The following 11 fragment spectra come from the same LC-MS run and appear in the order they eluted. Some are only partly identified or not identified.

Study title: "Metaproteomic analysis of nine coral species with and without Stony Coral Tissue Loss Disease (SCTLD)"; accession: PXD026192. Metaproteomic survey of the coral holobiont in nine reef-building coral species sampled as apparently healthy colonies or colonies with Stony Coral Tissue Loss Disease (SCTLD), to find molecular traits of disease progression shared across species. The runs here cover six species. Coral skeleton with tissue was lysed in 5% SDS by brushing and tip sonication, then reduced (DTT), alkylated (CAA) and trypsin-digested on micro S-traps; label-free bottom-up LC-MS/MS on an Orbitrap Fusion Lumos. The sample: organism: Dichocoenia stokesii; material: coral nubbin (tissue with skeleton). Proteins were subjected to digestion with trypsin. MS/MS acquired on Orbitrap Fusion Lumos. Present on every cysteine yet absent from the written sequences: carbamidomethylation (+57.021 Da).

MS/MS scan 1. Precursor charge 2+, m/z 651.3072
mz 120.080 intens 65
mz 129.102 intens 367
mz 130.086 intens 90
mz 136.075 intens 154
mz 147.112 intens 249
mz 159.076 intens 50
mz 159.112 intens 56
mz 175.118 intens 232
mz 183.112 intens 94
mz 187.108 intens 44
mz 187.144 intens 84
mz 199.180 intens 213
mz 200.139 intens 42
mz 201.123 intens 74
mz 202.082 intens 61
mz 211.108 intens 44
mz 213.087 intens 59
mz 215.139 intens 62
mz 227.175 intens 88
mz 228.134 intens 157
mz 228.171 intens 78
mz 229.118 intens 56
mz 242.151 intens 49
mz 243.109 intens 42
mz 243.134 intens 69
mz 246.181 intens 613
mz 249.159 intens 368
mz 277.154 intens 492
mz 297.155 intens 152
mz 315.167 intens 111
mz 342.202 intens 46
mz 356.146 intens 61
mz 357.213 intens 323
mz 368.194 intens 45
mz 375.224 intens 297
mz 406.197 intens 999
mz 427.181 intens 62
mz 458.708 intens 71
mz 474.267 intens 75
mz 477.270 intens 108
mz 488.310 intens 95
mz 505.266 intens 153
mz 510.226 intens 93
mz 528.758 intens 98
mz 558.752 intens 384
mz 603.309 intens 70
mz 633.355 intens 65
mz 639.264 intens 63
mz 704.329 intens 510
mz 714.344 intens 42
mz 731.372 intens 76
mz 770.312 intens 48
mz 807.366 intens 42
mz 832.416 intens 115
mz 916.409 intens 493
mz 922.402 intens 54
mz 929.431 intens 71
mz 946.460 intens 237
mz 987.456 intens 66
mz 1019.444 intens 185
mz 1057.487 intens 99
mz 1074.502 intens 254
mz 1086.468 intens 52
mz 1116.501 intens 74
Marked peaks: 147.112 -> y1, 704.329 -> y6, 916.409 -> y8, 458.708 -> y8^2+, 228.134 -> b2, 315.167 -> b3, 129.102 -> y1-H2O, 130.086 -> y1-NH3, 211.108 -> b2-NH3, 297.155 -> b3-H2O, 368.194 -> b4-H2O, 200.139 -> a2, 356.146 -> internal PEE, 427.181 -> internal PEEA, 639.264 -> internal PDPEEA
Possible peptides: {"INSAPDPEEAMK": "85%"}
Modified residues: none; Error: +2.2 ppm; Bond coverage: 5 of 11; Residues whose order the peaks leave open: I1-N2, P5-D6, P7-M11

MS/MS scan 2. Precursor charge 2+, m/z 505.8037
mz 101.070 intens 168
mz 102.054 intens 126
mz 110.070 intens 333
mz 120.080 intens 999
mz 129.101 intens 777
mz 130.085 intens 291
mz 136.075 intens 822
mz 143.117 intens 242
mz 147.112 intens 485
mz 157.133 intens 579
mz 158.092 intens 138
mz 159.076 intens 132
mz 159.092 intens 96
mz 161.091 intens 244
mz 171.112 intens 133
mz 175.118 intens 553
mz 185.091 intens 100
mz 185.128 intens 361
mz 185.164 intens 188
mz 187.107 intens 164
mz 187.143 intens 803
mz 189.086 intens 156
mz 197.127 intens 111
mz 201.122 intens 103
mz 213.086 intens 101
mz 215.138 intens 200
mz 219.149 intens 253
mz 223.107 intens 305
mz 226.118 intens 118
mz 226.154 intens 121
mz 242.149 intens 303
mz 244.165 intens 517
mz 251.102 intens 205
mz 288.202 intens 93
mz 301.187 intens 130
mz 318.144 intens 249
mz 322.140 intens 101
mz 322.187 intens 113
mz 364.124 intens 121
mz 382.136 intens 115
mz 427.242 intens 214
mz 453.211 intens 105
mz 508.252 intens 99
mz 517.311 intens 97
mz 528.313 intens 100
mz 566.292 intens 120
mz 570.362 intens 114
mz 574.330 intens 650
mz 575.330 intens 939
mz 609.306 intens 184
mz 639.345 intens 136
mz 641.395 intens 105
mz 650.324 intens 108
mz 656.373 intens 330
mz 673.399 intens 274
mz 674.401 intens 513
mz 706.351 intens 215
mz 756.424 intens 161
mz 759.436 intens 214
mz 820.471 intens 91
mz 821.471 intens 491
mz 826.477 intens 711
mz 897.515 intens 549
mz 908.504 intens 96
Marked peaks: 147.112 -> y1, 244.165 -> y2, 528.313 -> y5, 656.373 -> y6, 826.477 -> y8, 897.515 -> y9, 185.128 -> b2, 242.149 -> b3, 129.101 -> y1-H2O, 130.085 -> y1-NH3, 226.154 -> y2-H2O, 639.345 -> y6-NH3, 157.133 -> a2, 101.070 -> immonium Q
Possible peptides: {"IAGIQNGIPK": "98%"}
Modified residues: none; Error: +0.8 ppm; Bond coverage: 7 of 9; Residues whose order the peaks leave open: N6-I8
Looks chimeric with: TSFVGTLQR [z=2] - 175.118 -> y1, 189.086 -> b2, 517.311 -> y4, 574.330 -> y5, 673.399 -> y6, 820.471 -> y7

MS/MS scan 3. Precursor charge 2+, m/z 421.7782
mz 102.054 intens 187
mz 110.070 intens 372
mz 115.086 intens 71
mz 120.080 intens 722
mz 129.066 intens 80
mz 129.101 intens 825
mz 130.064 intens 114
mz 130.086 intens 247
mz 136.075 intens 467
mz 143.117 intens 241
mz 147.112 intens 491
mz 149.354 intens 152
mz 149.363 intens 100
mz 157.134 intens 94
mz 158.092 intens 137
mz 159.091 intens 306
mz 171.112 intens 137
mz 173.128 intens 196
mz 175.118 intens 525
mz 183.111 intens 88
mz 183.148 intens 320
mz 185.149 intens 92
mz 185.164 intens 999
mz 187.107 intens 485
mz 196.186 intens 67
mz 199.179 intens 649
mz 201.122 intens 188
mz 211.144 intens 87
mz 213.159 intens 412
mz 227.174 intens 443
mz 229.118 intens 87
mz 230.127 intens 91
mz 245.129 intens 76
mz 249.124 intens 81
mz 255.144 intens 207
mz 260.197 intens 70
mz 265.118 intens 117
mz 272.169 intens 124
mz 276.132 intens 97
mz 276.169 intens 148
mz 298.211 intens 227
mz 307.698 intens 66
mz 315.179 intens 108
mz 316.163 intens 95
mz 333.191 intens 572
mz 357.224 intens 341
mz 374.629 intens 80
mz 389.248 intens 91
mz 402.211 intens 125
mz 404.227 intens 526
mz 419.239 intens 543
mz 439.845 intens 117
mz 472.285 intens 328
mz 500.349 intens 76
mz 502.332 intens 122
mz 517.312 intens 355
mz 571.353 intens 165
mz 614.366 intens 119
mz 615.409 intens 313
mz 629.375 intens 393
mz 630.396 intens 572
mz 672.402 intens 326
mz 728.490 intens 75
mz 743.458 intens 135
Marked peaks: nothing assigned
Possible peptides: no confident match

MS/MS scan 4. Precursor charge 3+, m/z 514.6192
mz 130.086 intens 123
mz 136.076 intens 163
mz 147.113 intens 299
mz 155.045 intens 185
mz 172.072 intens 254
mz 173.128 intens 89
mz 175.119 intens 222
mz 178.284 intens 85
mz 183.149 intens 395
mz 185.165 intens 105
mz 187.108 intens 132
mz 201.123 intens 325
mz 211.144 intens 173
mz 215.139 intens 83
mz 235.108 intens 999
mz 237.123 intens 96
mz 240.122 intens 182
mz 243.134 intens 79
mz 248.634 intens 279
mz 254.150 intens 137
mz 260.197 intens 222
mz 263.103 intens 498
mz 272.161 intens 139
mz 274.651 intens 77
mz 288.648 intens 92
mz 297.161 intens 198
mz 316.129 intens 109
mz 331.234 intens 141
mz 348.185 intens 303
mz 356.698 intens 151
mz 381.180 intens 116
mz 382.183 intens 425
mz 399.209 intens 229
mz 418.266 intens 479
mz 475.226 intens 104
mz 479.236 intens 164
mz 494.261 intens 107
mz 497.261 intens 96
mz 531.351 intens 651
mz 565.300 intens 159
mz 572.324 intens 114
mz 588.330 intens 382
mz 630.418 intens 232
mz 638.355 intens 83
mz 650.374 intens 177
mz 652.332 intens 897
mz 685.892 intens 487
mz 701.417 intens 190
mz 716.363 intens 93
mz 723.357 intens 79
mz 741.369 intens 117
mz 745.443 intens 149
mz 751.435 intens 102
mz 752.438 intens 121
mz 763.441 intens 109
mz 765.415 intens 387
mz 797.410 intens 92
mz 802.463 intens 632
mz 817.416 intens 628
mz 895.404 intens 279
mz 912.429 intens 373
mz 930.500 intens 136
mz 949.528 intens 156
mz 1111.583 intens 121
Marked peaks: nothing assigned
Possible peptides: unknown

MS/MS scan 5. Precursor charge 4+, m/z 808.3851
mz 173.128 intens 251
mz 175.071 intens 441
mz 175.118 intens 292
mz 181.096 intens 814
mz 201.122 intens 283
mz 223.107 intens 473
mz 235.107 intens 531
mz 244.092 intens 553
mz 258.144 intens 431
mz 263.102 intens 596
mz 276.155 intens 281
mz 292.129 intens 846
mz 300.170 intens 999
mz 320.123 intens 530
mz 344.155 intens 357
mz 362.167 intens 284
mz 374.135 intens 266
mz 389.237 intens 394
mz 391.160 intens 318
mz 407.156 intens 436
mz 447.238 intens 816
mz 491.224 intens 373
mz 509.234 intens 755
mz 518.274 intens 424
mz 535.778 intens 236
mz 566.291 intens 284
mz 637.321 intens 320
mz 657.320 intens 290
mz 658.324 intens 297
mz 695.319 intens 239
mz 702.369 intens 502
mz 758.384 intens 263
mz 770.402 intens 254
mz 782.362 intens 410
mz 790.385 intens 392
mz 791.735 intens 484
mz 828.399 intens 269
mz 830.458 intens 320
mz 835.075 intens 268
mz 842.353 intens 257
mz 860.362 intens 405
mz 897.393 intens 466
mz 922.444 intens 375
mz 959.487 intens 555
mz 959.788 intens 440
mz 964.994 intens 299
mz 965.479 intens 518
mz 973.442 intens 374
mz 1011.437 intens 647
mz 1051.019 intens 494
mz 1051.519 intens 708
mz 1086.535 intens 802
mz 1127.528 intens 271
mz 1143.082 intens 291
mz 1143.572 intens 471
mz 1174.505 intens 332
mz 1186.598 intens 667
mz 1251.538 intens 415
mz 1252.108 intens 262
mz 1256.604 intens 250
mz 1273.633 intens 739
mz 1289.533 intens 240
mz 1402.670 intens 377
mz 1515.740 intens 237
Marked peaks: nothing assigned
Possible peptides: unidentified

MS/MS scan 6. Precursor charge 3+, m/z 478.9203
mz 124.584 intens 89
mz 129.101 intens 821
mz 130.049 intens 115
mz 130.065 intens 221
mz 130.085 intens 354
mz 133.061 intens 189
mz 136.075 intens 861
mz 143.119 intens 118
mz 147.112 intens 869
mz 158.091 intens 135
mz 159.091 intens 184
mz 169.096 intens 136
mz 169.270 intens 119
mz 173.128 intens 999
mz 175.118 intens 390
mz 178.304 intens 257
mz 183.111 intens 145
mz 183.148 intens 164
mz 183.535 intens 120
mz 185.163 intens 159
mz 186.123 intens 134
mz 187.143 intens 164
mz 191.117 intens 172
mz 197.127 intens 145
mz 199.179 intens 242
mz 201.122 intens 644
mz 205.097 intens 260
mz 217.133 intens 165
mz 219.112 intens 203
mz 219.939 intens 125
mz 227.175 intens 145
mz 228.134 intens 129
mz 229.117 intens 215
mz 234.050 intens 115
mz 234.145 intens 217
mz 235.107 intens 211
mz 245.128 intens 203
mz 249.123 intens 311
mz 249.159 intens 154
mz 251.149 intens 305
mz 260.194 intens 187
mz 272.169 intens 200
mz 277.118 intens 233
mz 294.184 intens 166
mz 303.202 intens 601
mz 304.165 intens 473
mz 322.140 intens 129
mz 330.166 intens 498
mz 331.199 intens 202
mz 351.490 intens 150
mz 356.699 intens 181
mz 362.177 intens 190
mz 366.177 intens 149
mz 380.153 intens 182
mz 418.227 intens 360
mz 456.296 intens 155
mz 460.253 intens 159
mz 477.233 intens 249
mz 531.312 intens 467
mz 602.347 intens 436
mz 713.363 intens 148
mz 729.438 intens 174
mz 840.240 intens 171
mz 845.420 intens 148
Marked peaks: nothing assigned
Possible peptides: unknown

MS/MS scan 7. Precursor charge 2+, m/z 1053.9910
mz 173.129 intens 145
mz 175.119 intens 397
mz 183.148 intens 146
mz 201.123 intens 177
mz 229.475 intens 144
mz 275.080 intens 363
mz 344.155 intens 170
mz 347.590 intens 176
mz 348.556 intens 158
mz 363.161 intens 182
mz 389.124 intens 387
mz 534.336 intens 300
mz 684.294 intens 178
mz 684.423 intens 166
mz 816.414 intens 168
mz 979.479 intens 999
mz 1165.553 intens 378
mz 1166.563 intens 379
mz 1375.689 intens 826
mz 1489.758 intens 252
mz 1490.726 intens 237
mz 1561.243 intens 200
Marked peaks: nothing assigned
Possible peptides: unidentified

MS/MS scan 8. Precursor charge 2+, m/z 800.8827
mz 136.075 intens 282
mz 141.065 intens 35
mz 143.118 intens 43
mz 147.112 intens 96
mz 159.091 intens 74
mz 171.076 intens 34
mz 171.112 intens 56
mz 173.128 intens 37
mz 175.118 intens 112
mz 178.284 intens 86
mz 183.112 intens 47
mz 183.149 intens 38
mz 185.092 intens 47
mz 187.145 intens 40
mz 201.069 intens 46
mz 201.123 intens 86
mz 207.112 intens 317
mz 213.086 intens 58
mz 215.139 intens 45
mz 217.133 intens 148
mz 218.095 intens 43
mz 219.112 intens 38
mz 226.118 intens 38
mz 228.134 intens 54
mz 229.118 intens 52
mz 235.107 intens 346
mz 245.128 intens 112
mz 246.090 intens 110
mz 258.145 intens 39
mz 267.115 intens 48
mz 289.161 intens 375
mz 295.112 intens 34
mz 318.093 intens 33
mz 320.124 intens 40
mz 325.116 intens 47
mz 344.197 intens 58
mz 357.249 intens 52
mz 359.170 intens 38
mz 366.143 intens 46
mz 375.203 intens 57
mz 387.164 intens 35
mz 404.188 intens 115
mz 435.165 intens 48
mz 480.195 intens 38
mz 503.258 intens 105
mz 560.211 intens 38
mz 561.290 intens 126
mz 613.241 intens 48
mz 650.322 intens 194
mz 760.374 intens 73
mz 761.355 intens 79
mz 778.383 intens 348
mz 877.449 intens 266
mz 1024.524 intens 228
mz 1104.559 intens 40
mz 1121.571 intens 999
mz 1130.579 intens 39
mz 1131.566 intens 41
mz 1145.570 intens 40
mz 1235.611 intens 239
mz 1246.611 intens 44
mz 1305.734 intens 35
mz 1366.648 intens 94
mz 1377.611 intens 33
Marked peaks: 175.118 -> y1, 289.161 -> y3, 404.188 -> y4, 503.258 -> y5, 650.322 -> y6, 778.383 -> y7, 877.449 -> y8, 1024.524 -> y9, 1121.571 -> y10, 561.290 -> y10^2+, 1235.611 -> y11, 1366.648 -> y12, 235.107 -> b2, 366.143 -> b3, 480.195 -> b4, 387.164 -> y4-NH3, 760.374 -> y7-H2O, 761.355 -> y7-NH3, 1104.559 -> y10-NH3, 560.211 -> b5-NH3, 207.112 -> a2, 217.133 -> internal PF-CO, 218.095 -> internal MN-CO, 228.134 -> internal VQ, 245.128 -> internal PF, 246.090 -> internal MN, 267.115 -> internal YM-CO, 295.112 -> internal YM, 344.197 -> internal PFV, 359.170 -> internal NPF, 375.203 -> internal FVQ, 136.075 -> immonium Y
Possible peptides: {"AYMNPFVQFVDGGR": "99%"}
Modified residues: none; Error: +0.3 ppm; Bond coverage: 11 of 13; Residues whose order the peaks leave open: A1-Y2

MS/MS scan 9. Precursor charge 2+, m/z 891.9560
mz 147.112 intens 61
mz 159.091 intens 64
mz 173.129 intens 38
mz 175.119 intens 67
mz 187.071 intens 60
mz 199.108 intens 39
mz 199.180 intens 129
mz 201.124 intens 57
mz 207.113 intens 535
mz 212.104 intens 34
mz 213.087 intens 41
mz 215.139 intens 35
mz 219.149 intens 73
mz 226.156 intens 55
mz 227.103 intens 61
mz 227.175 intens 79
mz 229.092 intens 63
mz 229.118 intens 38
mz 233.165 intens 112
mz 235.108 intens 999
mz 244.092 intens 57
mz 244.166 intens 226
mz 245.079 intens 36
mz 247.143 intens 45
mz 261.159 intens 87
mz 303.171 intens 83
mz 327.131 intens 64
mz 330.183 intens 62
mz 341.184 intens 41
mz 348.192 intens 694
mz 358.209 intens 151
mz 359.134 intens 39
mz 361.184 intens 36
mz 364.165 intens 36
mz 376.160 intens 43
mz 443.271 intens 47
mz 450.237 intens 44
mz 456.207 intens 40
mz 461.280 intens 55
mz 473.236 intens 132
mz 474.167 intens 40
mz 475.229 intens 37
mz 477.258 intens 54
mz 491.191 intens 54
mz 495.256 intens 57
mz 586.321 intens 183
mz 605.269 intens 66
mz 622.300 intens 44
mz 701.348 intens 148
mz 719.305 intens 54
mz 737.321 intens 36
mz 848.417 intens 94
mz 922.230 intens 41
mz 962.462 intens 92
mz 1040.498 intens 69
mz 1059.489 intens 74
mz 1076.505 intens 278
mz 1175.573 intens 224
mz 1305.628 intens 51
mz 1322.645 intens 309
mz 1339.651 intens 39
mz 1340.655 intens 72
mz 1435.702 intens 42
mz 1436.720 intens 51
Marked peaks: nothing assigned
Possible peptides: none found

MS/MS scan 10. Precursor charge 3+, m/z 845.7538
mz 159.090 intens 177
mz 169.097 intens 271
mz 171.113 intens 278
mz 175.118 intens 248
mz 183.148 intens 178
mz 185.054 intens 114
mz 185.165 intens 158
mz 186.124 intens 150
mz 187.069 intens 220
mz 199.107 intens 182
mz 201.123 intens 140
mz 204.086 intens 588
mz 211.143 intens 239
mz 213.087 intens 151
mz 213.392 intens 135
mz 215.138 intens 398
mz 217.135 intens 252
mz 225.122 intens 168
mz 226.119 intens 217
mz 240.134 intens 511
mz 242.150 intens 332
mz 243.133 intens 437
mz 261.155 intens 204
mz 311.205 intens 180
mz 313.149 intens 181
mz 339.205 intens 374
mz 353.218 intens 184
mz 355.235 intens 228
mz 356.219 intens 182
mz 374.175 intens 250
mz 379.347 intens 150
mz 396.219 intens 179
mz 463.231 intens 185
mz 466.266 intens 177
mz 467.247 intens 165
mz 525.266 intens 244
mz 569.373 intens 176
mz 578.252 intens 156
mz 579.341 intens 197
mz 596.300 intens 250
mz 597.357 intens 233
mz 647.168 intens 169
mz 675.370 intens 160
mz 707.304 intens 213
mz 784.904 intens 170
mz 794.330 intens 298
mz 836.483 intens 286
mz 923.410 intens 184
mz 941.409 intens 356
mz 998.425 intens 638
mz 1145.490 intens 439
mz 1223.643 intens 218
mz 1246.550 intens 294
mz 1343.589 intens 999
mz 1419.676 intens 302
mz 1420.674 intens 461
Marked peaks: 261.155 -> y2, 794.330 -> y7, 941.409 -> y8, 998.425 -> y9, 1145.490 -> y10, 1246.550 -> y11, 1343.589 -> y12, 243.133 -> b2, 356.219 -> b3, 597.357 -> b5, 836.483 -> b8, 225.122 -> b2-H2O, 466.266 -> b4-H2O, 467.247 -> b4-NH3, 579.341 -> b5-H2O, 215.138 -> a2, 240.134 -> internal PAA, 242.150 -> internal AAV, 353.218 -> internal LPAA, 355.235 -> internal LLQ, 525.266 -> internal PAAVGE
Possible peptides: {"ELLQLPAAVGEAPTFGFAEDM[Oxidation]ANK": "90%"}
Modified residues: oxidation on M21; Error: +1.3 ppm; Bond coverage: 11 of 23; Residues whose order the peaks leave open: E1-L2, Q4-L5, P6-A8, V9-A12, A18-A22, N23-K24

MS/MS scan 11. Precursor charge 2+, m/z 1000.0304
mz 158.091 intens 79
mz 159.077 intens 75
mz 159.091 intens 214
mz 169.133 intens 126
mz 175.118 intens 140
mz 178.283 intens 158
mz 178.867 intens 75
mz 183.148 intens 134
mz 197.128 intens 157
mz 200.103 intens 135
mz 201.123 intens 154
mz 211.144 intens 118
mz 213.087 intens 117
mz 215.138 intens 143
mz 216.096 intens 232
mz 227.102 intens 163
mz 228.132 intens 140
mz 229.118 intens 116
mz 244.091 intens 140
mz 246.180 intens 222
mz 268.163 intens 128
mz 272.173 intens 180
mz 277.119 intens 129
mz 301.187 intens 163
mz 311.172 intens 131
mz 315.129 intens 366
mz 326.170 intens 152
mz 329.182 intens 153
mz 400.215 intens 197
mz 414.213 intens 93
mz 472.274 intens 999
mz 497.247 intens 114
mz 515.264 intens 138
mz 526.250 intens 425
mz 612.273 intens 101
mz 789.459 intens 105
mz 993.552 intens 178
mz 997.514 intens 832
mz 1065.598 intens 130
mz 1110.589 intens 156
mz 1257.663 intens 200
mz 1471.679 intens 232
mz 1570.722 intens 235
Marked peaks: 246.180 -> y2, 472.274 -> y4, 997.514 -> y9, 1110.589 -> y10, 1257.663 -> y11, 159.077 -> b2, 216.096 -> b3, 329.182 -> b4, 515.264 -> b5, 311.172 -> b4-H2O, 497.247 -> b5-H2O, 612.273 -> b6-NH3, 301.187 -> a4, 183.148 -> internal IP-CO, 201.123 -> internal EV-CO, 211.144 -> internal IP, 213.087 -> internal DP, 227.102 -> internal PE, 228.132 -> internal NL, 229.118 -> internal EV, 326.170 -> internal PEV, 414.213 -> internal LWN, 526.250 -> internal PIEAD, 159.091 -> immonium W
Possible peptides: {"SAGLWNLFIPIEADPEVK": "99%"}
Modified residues: none; Error: +0.0 ppm; Bond coverage: 9 of 17; Residues whose order the peaks leave open: S1-A2, N6-L7, P10-D14, P15-E16, V17-K18